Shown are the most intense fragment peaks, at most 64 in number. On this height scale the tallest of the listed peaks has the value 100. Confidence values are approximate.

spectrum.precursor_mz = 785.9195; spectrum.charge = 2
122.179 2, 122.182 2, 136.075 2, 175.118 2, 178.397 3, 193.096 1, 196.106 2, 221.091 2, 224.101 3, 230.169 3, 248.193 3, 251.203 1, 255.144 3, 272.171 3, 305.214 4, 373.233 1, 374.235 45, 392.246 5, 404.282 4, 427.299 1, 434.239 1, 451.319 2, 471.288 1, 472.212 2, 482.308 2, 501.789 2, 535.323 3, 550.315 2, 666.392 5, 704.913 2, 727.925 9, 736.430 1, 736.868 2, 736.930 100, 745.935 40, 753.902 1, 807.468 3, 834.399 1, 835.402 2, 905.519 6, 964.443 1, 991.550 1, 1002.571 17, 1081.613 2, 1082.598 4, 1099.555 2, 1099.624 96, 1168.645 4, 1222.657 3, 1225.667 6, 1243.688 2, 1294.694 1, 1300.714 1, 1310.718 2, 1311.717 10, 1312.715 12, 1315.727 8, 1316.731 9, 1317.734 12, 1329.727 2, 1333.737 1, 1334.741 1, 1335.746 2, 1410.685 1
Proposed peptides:
#1 (tmtpro)-S(ph)PPPAAPSPLPR - 0.99
Mods: a TMTpro tag on the N-terminus and phosphorylation on S1; Precursor mass error: +0.2 ppm; Share of listed intensity explained: 53%; Backbone bonds with an ion: 8 of 11; Source protein: B-cell linker protein (BLNK, Q8WV28); Measured neutral mass: 1569.824 Da
Annotated peaks: 736.930 [p-H3PO4++]; 1099.624 [y11+]; 1002.571 [y10+]; 905.519 [y9+]; 666.392 [y6+]; 305.214 [tag ion]; 1082.598 [y11-NH3+]; 807.468 [b6-H3PO4+]; 255.144 [y2-NH3+]; 272.171 [y2+]; 482.308 [y4+]; 550.315 [y11++]; 472.212 [b1+]; 175.118 [y1+]; 501.789 [y10++]; 1081.613 [y11-H2O+]; 834.399 [b5+]; 471.288 [b2-H3PO4+]; 991.550 [b8-H3PO4+]; 736.430 [b5-H3PO4+]; 434.239 [int. PPPAA]

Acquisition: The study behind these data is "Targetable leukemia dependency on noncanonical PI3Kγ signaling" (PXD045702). Sample: Homo sapiens. Sample conditions: extract: phosphopeptide enrichment (Fe-NTA). Proteolysis: trypsin. Fragment spectra were generated by HCD and measured on Orbitrap Fusion Lumos.